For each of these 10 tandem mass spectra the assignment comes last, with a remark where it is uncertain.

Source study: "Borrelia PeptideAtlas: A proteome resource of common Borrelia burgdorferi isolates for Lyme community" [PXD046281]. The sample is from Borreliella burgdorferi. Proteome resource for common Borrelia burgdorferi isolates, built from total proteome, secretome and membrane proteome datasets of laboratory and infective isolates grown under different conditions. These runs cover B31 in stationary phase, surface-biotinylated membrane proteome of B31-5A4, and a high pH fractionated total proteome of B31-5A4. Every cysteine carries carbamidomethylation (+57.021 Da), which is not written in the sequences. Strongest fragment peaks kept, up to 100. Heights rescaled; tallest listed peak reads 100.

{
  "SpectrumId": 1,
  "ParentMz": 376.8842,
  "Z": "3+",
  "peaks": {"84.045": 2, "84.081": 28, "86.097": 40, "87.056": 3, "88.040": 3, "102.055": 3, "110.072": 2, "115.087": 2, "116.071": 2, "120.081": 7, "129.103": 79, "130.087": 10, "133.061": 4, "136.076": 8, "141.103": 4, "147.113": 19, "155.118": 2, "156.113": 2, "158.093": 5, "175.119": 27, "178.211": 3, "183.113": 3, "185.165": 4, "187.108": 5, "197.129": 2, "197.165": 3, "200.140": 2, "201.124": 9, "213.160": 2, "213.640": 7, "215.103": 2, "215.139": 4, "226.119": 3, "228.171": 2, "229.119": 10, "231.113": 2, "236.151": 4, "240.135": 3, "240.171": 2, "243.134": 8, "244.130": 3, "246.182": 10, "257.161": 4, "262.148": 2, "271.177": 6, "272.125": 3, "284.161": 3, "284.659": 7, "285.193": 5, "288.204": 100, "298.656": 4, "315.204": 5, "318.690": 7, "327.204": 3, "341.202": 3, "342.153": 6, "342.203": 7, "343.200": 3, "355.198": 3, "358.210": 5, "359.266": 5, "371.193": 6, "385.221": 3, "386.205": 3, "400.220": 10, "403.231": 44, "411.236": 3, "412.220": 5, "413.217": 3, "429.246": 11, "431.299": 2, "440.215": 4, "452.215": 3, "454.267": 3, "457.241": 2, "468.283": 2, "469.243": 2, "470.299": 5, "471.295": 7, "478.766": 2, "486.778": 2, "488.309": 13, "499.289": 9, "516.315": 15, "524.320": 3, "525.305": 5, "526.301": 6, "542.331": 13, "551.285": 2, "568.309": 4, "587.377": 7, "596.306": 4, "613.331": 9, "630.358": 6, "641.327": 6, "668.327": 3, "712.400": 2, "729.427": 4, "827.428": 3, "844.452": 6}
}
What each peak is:
175.119  y1+
403.231  y3+
516.315  y4+
129.103  b2++
429.246  b4+
526.301  b5+
613.331  b6+
158.093  y1-NH3+
385.221  y3-H2O+
386.205  y3-NH3+
499.289  y4-NH3+
240.171  b2-NH3+
355.198  b3-NH3+
411.236  b4-H2O+
412.220  b4-NH3+
596.306  b6-NH3+
298.656  b6-NH3++
342.203  internal IIN(+0.98)
84.081  Imm-K-NH3
86.097  Imm-L/I
88.040  Imm-D
413.217  b4-NH3+ isotope
Putative IDs:
  KKDGPSIIN(+0.98)R, 80%
  KKDGPSIN(+0.98)IR, 15%

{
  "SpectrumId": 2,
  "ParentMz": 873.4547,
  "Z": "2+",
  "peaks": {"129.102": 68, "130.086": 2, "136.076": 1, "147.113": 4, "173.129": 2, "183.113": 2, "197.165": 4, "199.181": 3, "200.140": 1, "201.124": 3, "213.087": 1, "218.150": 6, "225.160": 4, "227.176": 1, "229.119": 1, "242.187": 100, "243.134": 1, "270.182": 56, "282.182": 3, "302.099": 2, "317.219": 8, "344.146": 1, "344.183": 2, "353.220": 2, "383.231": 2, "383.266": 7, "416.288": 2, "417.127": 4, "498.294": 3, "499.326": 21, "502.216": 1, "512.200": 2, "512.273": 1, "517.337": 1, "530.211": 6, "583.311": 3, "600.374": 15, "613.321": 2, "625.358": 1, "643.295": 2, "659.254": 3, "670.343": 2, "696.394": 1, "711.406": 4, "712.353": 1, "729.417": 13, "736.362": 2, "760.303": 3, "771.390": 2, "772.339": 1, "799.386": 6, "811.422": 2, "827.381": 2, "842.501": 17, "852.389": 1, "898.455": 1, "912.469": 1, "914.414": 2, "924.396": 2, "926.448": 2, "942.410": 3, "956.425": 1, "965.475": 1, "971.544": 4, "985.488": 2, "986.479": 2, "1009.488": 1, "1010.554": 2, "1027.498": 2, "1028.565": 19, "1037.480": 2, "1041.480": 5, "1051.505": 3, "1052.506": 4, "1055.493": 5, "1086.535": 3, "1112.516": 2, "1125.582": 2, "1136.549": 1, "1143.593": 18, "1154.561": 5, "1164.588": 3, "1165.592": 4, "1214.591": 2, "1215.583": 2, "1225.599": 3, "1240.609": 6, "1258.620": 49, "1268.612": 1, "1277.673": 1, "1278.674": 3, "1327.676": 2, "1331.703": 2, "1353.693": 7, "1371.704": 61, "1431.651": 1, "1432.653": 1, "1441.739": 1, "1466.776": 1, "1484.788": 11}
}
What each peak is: none made
Putative IDs: none found

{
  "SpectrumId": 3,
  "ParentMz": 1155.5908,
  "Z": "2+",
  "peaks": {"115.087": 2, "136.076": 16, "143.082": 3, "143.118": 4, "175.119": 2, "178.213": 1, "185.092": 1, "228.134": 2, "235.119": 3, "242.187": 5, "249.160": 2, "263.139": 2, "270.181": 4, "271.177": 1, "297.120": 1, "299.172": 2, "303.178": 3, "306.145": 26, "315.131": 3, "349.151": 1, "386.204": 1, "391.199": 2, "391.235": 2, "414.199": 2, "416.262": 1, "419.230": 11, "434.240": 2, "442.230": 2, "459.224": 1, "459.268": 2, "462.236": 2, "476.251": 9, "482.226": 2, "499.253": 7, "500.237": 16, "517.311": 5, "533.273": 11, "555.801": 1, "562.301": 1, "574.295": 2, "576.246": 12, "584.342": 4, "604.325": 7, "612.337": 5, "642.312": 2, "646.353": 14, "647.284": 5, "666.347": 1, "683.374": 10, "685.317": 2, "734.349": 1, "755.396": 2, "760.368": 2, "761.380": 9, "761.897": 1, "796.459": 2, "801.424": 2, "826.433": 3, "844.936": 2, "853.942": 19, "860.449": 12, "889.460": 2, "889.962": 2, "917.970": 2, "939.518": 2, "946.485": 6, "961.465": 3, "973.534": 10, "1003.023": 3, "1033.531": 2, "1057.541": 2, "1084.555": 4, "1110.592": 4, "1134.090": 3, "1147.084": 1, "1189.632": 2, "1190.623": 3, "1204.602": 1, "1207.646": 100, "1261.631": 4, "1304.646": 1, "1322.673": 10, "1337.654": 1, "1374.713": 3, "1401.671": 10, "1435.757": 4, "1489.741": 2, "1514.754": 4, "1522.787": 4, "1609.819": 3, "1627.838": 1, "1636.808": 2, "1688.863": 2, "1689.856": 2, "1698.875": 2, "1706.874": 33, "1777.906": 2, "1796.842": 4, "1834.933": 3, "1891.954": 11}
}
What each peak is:
175.119  y1+
303.178  y3+
416.262  y4+
517.311  y5+
646.353  y6+
761.380  y7+
860.449  y8+
973.534  y9+
1110.592  y10+
1207.646  y11+
604.325  y11++
1322.673  y12+
1435.757  y13+
1522.787  y14+
761.897  y14++
1609.819  y15+
1706.874  y16+
853.942  y16++
1777.906  y17+
889.460  y17++
1834.933  y18+
917.970  y18++
1891.954  y19+
946.485  y19++
1003.023  y20++
1084.555  y21++
1189.632  y11-H2O+
1190.623  y11-NH3+
1688.863  y16-H2O+
1689.856  y16-NH3+
844.936  y16-H2O++
185.092  internal PS
228.134  internal IGG
235.119  internal PH
299.172  internal IGGA
391.199  internal YIGG
500.237  internal PSSLD
562.301  internal PHLVD
136.076  Imm-Y
889.962  y17++ isotope
Putative IDs:
  (+42.01)-VYIGGAPSSLDPHLVDETIGAR as its M+1 isotope, 99%
Modifications: acetylation on the N-terminus
Explained intensity: 61%

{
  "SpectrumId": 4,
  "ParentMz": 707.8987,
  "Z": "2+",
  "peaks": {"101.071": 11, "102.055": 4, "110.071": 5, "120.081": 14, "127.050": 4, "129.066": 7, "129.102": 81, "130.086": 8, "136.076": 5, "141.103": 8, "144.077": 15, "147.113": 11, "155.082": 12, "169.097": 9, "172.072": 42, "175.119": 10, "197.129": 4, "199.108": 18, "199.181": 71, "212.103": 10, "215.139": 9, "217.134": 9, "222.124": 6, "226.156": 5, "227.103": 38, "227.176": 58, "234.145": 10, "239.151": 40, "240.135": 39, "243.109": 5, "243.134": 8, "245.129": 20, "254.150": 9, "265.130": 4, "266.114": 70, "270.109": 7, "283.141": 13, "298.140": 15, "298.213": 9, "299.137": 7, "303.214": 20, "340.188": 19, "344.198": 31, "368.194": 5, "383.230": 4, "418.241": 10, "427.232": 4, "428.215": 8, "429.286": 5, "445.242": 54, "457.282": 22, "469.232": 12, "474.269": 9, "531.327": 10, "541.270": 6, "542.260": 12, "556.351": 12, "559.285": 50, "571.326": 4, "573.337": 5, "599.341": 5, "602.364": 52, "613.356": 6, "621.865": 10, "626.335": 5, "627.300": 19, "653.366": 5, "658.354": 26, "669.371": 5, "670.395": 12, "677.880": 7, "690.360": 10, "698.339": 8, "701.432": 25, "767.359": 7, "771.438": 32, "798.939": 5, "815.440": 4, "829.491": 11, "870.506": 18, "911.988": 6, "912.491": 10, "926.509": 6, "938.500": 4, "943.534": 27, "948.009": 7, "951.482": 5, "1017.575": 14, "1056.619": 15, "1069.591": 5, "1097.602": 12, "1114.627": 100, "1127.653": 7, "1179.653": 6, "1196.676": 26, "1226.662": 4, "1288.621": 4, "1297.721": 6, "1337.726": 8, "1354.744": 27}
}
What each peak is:
147.113  y1+
234.145  y2+
445.242  y4+
559.285  y5+
658.354  y6+
771.438  y7+
870.506  y8+
1017.575  y9+
1114.627  y10+
621.865  y11++
1179.653  b10+
129.102  y1-H2O+
130.086  y1-NH3+
427.232  y4-H2O+
428.215  y4-NH3+
541.270  y5-H2O+
542.260  y5-NH3+
1097.602  y10-NH3+
613.356  y11-NH3++
299.137  internal PNS
344.198  internal PFV
457.282  internal PFVL
556.351  internal PFVLV
670.395  internal PFVLVN
101.071  Imm-Q
120.081  Imm-F
Putative IDs:
  (+42.01)-QKPFVLVNPNSK as its M+2 isotope, 95%
Modifications: acetylation on the N-terminus
Explained intensity: 36%

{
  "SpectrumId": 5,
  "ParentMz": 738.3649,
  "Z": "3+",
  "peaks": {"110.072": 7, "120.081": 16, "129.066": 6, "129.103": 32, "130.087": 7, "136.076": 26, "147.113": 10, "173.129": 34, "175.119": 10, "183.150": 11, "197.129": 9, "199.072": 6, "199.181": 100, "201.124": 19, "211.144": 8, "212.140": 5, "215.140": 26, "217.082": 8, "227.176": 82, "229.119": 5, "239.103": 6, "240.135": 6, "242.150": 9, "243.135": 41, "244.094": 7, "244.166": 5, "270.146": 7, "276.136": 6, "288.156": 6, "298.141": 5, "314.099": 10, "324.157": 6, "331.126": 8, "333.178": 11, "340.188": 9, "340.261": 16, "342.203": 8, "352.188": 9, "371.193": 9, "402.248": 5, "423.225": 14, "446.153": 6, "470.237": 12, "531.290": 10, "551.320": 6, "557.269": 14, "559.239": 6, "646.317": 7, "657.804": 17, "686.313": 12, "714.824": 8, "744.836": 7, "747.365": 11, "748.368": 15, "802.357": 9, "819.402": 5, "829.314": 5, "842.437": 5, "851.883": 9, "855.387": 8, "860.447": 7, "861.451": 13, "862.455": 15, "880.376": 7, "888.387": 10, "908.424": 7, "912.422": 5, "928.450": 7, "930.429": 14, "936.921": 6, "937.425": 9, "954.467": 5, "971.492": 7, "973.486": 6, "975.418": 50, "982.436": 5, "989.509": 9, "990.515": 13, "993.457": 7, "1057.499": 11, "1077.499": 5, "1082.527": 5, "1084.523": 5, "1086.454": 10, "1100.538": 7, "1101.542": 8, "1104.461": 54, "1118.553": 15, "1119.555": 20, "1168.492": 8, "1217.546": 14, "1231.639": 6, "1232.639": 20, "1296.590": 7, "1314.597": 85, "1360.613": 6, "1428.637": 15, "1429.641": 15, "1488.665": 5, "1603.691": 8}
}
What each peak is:
147.113  y1+
333.178  y3+
470.237  y4+
557.269  y5+
686.313  y6+
888.387  y7+
975.418  y8+
1104.461  y9+
1217.546  y10+
1314.597  y11+
657.804  y11++
1428.637  y12+
714.824  y12++
880.376  y15++
936.921  y16++
993.457  y17++
227.176  b2+
340.261  b3+
129.103  y1-H2O+
130.087  y1-NH3+
1086.454  y9-H2O+
1296.590  y11-H2O+
199.181  a2+
183.150  internal PI-CO
199.072  internal SE-H2O
201.124  internal LD-CO
211.144  internal PI
215.140  internal IE-CO
217.082  internal SE
229.119  internal LD
243.135  internal IE
244.094  internal EN
331.126  internal SEN
340.188  internal PIE
342.203  internal LLD
446.153  internal DSEN
110.072  Imm-H
937.425  y16++ isotope
1429.641  y12+ isotope
Putative IDs:
  ILLLDSENPIESW(+15.99)ESHGEK as its M+1 isotope, 99%
Modifications: oxidation on W13
Explained intensity: 58%

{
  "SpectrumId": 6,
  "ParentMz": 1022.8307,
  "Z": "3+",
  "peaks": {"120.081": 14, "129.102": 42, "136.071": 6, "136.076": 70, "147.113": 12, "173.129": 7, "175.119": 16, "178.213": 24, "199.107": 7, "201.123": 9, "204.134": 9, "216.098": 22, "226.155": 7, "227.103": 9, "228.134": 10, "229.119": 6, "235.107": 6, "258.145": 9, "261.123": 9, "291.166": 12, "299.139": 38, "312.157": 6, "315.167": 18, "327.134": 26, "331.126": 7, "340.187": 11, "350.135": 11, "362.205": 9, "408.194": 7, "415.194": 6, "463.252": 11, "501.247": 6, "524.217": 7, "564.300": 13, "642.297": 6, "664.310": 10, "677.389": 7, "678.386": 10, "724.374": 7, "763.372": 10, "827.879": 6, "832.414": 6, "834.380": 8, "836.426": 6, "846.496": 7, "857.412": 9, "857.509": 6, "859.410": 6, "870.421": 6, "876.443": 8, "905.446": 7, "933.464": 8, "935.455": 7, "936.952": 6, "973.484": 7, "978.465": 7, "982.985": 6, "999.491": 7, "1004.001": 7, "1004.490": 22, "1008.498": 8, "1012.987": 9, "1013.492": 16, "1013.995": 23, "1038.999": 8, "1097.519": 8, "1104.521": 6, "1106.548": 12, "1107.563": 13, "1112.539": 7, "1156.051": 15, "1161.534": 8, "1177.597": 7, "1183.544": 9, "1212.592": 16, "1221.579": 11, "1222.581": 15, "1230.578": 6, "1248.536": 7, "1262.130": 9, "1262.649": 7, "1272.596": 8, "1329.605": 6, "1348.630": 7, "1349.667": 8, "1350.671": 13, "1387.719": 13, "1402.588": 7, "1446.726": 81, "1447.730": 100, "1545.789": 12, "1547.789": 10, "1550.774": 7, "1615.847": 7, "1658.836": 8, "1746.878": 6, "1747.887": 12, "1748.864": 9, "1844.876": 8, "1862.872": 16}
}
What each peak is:
175.119  y1+
501.247  y3+
664.310  y4+
763.372  y5+
876.443  y6+
1106.548  y8+
1221.579  y9+
1349.667  y10+
1446.726  y11+
1545.789  y12+
1747.887  y14+
1862.872  y15+
1038.999  y17++
1112.539  y18++
1156.051  y19++
1212.592  y20++
1262.130  y21++
327.134  b2+
859.410  y6-NH3+
1844.876  y15-H2O+
524.217  b4-H2O+
299.139  a2+
312.157  internal N(+0.98)VP
315.167  internal SQV
350.135  internal SFD
120.081  Imm-F
136.076  Imm-Y
1107.563  y8+ isotope
1222.581  y9+ isotope
1262.649  y21++ isotope
1350.671  y10+ isotope
1447.730  y11+ isotope
1748.864  y14+ isotope
Putative IDs:
  YYSQVLSFDVDSN(+0.98)VPKDTEIVYYYR as its M+2 isotope, 90%
Modifications: deamidation on N13
Explained intensity: 50%

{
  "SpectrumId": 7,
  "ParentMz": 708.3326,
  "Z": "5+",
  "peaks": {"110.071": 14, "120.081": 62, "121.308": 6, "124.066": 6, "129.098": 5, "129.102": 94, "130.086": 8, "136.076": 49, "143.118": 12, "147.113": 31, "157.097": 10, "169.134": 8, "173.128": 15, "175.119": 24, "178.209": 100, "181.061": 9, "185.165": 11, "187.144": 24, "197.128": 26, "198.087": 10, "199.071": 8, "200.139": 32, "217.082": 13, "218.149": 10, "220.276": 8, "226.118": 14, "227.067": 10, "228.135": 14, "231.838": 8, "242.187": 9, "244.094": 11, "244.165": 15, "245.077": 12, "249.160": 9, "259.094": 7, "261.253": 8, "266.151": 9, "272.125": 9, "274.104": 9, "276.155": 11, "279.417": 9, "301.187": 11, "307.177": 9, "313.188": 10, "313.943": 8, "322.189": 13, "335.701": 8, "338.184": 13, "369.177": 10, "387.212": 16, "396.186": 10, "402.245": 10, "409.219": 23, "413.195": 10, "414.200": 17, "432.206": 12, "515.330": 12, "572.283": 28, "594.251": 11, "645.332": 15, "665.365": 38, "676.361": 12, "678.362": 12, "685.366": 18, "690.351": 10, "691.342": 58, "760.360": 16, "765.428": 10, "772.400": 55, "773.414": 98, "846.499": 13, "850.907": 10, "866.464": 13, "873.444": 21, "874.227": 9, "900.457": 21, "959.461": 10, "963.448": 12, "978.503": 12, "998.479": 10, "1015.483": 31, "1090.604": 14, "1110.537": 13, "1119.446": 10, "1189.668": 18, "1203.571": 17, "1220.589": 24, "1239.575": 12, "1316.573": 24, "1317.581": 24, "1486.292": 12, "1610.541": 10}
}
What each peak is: none made
Putative IDs: unknown

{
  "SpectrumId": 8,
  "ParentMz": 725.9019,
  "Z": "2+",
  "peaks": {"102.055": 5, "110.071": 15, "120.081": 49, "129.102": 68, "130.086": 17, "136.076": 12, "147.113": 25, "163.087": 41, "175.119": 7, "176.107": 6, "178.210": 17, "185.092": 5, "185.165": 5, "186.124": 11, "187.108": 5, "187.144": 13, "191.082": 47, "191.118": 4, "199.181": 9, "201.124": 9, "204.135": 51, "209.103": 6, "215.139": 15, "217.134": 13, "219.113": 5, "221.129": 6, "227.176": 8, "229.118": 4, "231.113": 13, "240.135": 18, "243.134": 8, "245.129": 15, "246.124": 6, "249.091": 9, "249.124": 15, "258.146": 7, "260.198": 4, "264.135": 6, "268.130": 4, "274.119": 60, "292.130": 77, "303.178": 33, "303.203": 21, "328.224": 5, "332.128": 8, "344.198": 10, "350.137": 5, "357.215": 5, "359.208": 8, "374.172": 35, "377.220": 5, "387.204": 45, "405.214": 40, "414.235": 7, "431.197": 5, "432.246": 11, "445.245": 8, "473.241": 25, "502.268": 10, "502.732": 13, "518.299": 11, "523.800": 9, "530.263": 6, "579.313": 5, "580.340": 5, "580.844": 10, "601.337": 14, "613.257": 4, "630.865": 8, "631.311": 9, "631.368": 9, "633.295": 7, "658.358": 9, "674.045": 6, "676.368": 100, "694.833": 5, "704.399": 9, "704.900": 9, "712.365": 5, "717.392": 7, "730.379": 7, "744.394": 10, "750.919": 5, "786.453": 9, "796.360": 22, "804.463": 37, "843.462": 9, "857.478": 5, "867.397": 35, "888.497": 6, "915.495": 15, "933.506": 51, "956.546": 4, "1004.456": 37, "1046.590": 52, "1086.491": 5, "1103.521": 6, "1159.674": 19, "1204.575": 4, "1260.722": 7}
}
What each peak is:
147.113  y1+
204.135  y2+
303.203  y3+
432.246  y4+
579.313  y5+
676.368  y6+
804.463  y7+
933.506  y8+
1046.590  y9+
523.800  y9++
1159.674  y10+
580.340  y10++
1260.722  y11+
630.865  y11++
129.102  y1-H2O+
130.086  y1-NH3+
186.124  y2-H2O+
187.108  y2-NH3+
414.235  y4-H2O+
658.358  y6-H2O+
786.453  y7-H2O+
915.495  y8-H2O+
328.224  internal TLL
374.172  internal PFE
473.241  internal PFEV
502.268  internal EKPF
530.263  internal PFEVG
102.055  Imm-E
120.081  Imm-F
580.844  y10++ isotope
631.368  y11++ isotope
Putative IDs:
  (+42.01)-FTLLEKPFEVGK as its M+1 isotope, 99%
Modifications: acetylation on the N-terminus
Explained intensity: 43%

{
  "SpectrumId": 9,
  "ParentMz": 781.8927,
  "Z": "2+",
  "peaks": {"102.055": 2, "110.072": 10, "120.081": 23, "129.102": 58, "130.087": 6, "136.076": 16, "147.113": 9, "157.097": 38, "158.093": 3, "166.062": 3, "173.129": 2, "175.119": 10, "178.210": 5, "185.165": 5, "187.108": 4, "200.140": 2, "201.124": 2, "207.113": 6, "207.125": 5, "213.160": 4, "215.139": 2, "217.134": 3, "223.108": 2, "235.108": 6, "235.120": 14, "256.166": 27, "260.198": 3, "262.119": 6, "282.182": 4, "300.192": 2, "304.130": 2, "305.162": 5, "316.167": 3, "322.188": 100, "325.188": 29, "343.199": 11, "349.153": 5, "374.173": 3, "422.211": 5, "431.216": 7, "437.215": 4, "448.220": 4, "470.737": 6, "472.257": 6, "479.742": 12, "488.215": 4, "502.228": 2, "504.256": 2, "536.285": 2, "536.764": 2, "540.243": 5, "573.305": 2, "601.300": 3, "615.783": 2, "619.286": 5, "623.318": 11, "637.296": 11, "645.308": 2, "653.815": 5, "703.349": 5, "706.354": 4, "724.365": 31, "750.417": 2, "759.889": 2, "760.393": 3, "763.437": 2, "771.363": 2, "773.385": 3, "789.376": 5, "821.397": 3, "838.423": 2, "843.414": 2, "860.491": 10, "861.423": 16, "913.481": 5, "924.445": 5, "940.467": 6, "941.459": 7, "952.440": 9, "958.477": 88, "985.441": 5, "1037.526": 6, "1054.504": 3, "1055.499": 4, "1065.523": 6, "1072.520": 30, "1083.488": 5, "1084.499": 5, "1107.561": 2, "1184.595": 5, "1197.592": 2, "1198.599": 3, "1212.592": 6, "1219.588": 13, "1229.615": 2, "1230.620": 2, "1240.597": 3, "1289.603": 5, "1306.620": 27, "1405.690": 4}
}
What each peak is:
175.119  y1+
322.188  y2+
437.215  y3+
536.285  y4+
623.318  y5+
724.365  y6+
861.423  y7+
431.216  y7++
958.477  y8+
479.742  y8++
1072.520  y9+
536.764  y9++
1219.588  y10+
1306.620  y11+
653.815  y11++
1405.690  y12+
703.349  y12++
158.093  y1-NH3+
305.162  y2-NH3+
706.354  y6-H2O+
843.414  y7-H2O+
422.211  y7-H2O++
940.467  y8-H2O+
941.459  y8-NH3+
470.737  y8-H2O++
1054.504  y9-H2O+
1055.499  y9-NH3+
1289.603  y11-NH3+
504.256  b9-H2O++
187.108  internal VS
207.113  internal SF-CO
207.125  internal PH-CO
235.108  internal SF
235.120  internal PH
262.119  internal FN
349.153  internal SFN
448.220  internal VSFN
637.296  internal PHTSVD
110.072  Imm-H
120.081  Imm-F
Putative IDs:
  (+42.01)-IVSFNPHTSVDFR as its M+2 isotope, 99%
Modifications: acetylation on the N-terminus
Explained intensity: 57%

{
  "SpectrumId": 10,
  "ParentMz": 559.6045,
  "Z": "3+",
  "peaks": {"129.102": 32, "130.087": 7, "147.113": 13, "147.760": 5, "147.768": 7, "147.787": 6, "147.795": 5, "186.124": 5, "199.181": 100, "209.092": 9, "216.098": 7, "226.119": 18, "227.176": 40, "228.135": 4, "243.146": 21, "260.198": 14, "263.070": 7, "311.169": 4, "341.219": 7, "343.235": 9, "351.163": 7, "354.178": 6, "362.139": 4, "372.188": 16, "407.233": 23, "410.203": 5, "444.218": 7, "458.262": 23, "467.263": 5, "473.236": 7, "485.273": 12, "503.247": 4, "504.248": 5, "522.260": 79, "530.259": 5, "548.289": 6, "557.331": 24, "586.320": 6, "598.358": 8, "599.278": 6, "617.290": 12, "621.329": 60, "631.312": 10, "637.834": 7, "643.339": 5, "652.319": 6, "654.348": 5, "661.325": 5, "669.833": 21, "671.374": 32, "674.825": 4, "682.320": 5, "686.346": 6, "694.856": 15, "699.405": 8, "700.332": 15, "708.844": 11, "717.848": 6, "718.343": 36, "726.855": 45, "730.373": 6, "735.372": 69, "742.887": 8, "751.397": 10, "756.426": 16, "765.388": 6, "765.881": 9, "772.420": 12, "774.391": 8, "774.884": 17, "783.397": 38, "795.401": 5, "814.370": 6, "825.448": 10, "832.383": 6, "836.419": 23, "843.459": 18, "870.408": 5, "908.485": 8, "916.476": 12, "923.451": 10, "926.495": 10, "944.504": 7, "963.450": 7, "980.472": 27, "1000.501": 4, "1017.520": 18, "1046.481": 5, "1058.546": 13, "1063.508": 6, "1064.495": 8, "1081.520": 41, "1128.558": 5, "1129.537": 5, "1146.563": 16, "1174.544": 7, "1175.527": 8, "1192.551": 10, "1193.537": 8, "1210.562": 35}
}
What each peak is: none made
Putative IDs: unassigned